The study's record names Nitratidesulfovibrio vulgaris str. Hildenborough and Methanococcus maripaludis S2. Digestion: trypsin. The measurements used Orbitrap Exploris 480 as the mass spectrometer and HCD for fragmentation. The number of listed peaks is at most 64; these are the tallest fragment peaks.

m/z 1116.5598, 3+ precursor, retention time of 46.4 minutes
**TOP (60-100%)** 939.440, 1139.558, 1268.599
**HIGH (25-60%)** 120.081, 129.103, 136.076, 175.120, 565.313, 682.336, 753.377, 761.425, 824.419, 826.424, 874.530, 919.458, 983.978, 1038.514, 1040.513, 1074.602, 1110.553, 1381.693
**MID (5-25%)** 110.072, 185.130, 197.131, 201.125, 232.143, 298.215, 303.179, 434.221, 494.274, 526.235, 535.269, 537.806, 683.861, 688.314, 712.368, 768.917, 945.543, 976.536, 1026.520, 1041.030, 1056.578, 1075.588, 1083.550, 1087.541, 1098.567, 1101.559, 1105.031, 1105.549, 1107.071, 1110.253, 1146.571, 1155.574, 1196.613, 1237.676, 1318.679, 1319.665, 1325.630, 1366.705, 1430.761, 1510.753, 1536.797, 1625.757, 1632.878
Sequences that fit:
  KHDIAPVLAEYEGLDADELETVDAAFTMAGR - 0.90
PTMs: none
Intensity explained: 74%
Protein: Lysine--tRNA ligase (lysS, Q729H5)
Residues: 40-70
Taxon: Nitratidesulfovibrio vulgaris
Assignments:
- H immonium, 110.072
- F immonium, 120.081
- Y immonium, 136.076
- y1, 175.120
- internal IA, 185.130
- internal PV, 197.131
- internal TV, 201.125
- y2, 232.143
- y3, 303.179
- y4, 434.221
- b4, 494.274
- y5, 535.269
- b10^2+, 537.806
- b5, 565.313
- y6, 682.336
- b12^2+, 683.861
- b13^2+, 712.368
- y7, 753.377
- b7, 761.425
- b14^2+, 768.917
- y8, 824.419
- b15^2+, 826.424
- b8, 874.530
- b17^2+, 919.458
- y9, 939.440
- b18^2+, 983.978
- y10, 1038.514
- b19^2+, 1040.513
- b10-H2O, 1056.578
- b10, 1074.602
- b20^2+, 1105.031
- p-H2O^3+, 1110.553
- y11, 1139.558
- b21-H2O^2+, 1146.571
- b21^2+, 1155.574
- b11, 1237.676
- y12, 1268.599
- b12, 1366.705
- y13, 1381.693
- b14, 1536.797
- y15, 1625.757